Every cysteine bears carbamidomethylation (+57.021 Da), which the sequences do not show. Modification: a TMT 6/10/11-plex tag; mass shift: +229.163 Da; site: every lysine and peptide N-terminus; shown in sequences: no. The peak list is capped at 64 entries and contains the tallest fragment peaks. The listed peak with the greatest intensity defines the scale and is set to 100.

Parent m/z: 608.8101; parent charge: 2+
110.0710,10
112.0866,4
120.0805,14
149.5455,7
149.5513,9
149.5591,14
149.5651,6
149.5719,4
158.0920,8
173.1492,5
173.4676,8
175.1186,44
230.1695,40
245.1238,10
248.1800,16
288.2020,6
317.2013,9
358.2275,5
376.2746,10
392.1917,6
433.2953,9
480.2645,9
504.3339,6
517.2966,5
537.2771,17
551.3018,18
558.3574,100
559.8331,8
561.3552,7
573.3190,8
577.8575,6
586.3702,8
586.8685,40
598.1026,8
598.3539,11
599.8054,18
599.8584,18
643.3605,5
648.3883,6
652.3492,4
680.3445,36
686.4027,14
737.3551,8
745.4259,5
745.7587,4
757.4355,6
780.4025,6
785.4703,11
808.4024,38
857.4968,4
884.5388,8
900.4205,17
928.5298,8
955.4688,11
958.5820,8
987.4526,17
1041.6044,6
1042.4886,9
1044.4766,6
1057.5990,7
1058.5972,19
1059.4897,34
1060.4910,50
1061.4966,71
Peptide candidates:
- SYAEQFSR - very strong
PTMs: only the fixed ones
Chemical formula: C51[13C]4H82N13[15N]O17
Monoisotopic mass: 1215.6087 Da
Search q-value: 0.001
Protein: Bys1 family protein (CTHT_0027570, G0S763)
Location: 53-60
Precursor neutral mass: 1215.606 Da
Stretches of unproven order: none
Fragment annotation:
110.0710,10 ?
112.0866,4 imm R-NH3
120.0805,14 imm F
149.5455,7 ?
149.5513,9 ?
149.5591,14 ?
149.5651,6 ?
149.5719,4 ?
158.0920,8 y1-NH3
173.1492,5 ?
173.4676,8 ?
175.1186,44 y1
230.1695,40 cleaved tag
245.1238,10 y2-NH3
248.1800,16 ?
288.2020,6 ?
317.2013,9 b1
358.2275,5 ?
376.2746,10 ?
392.1917,6 y3-NH3
433.2953,9 ?
480.2645,9 b2
504.3339,6 ?
517.2966,5 ?
537.2771,17 y4
551.3018,18 b3
558.3574,100 ?
559.8331,8 ?
561.3552,7 ?
573.3190,8 ?
577.8575,6 ?
586.3702,8 ?
586.8685,40 ?
598.1026,8 ?
598.3539,11 ?
599.8054,18 precursor-H2O++
599.8584,18 ?
643.3605,5 ?
648.3883,6 ?
652.3492,4 a4
680.3445,36 b4
686.4027,14 ?
737.3551,8 y6
745.4259,5 ?
745.7587,4 ?
757.4355,6 ?
780.4025,6 a5
785.4703,11 ?
808.4024,38 b5
857.4968,4 ?
884.5388,8 ?
900.4205,17 y7
928.5298,8 ?
955.4688,11 b6
958.5820,8 ?
987.4526,17 ?
1041.6044,6 ?
1042.4886,9 ?
1044.4766,6 ?
1057.5990,7 ?
1058.5972,19 ?
1059.4897,34 ?
1060.4910,50 ?
1061.4966,71 ?

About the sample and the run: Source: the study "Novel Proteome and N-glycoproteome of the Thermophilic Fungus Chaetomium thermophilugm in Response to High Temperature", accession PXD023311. Species of origin: Thermochaetoides thermophila. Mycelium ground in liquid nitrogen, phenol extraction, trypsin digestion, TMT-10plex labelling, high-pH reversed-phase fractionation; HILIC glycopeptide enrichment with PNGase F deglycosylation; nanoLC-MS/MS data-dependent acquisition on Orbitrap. Sample conditions: strain: CGMCC 3.17990; material: mycelium; medium: CCM medium; time: 3 days growth; temperature: 30, 50 and 55 °C mixed in one TMT set; fraction: 1. For digestion, trypsin was used. Fragmentation by HCD; spectra measured on Q Exactive Plus.